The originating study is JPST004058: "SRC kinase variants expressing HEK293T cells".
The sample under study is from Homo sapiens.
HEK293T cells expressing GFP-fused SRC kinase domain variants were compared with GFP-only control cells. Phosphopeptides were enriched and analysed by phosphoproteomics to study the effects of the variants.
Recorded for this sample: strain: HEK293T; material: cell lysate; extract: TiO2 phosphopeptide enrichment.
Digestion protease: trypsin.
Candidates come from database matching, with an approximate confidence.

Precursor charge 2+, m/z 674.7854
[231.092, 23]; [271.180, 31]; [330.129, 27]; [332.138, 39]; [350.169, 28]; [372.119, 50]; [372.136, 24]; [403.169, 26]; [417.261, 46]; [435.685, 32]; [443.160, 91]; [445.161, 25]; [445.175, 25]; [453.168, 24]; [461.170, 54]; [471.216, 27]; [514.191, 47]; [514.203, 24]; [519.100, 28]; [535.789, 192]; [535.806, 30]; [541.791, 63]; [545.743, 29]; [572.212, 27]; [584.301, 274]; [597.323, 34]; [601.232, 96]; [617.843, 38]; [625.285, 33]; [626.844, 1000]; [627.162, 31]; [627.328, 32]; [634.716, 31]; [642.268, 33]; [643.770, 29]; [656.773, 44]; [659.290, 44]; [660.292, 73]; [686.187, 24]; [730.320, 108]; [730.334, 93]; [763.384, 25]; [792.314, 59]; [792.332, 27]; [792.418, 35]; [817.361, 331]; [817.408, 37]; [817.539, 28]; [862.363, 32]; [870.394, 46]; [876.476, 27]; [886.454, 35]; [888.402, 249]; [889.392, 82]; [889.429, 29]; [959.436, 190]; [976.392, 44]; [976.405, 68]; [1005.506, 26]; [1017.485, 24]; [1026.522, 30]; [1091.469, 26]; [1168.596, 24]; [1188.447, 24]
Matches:
1. EEMAASAY(ph)LQR [99%]
Mass error: +2.4 ppm
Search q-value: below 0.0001
Peak labels: 659.290 is y4 | 730.334 is y5 | 817.361 is y6 | 888.402 is y7 | 959.436 is y8 | 545.743 is y9(2+) | 461.170 is b4 | 642.268 is y4-NH3 | 870.394 is y7-H2O | 471.216 is y8-H2O(2+) | 372.119 is b3-H2O | 443.160 is b4-H2O | 514.191 is b5-H2O | 601.232 is b6-H2O